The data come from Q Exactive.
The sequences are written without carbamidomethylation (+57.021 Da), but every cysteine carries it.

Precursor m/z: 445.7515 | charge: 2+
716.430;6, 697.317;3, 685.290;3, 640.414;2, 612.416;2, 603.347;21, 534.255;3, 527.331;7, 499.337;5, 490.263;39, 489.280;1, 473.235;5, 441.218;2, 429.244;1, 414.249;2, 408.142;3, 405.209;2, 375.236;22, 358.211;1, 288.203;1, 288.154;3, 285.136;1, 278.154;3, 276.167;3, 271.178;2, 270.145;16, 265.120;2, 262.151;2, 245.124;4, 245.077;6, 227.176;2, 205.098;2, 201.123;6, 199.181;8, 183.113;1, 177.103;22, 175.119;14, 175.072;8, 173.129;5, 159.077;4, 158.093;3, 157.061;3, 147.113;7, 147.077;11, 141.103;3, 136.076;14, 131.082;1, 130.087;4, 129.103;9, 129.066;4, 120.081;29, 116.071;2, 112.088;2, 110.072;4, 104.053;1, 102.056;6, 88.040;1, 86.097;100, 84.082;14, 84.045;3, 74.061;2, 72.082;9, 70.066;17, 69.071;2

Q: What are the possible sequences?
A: SSLIN[Deamidated]SLR
Conf.: secure

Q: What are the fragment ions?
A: 86.097 (imm. L/I); 112.088 (imm. R-17); 147.077 (a2); 157.061 (b2-18); 158.093 (y1-17); 173.129 (internal-SL-28); 175.072 (b2); 175.119 (y1); 183.113 (internal-SL-18); 199.181 (internal-LI-28); 201.123 (internal-SL); 227.176 (internal-LI); 270.145 (b3-18); 271.178 (y2-17); 288.154 (b3); 288.203 (y2); 358.211 (y3-17); 375.236 (y3); 473.235 (y4-17); 490.263 (y4); 603.347 (y5); 716.430 (y6)

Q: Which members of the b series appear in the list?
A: b2 and b3.

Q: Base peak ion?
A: m/z 86.097 corresponds to imm. L/I, i.e. the immonium ion of leucine or isoleucine.

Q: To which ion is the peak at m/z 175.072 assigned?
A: The ion b2 gives the peak at m/z 175.072; it corresponds to the first 2 residues (SS), charge 1+.

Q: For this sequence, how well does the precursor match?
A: Calc. m/z 445.7507, error +1.7 ppm.